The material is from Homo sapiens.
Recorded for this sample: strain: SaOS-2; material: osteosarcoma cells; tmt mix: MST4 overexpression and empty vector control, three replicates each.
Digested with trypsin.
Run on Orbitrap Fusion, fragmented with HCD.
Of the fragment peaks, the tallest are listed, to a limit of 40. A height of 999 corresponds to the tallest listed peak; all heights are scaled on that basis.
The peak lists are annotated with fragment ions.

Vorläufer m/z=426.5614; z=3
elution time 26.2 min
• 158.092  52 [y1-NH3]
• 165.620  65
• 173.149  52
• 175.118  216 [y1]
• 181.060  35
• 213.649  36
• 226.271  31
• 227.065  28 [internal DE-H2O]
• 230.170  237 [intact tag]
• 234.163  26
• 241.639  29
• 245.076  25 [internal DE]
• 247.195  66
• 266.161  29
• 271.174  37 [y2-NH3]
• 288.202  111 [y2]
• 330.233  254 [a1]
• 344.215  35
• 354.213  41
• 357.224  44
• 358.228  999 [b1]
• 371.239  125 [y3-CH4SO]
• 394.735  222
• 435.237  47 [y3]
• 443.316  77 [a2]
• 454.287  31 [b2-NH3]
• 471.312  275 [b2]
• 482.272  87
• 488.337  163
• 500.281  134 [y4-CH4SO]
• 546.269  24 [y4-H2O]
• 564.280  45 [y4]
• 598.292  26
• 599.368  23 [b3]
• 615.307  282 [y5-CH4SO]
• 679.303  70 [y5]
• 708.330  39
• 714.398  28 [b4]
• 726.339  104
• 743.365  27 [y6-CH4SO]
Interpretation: [+229.1629]-QLQDEM[+15.9949]LR
Posterior probability: 99%
Elemental formula: C50[13C]4H93N14[15N]O18S
Mass error: -1.9 ppm
Backbone bonds with an ion: 7 of 7
Measured neutral mass: 1276.662 Da
Stretches of unproven order: none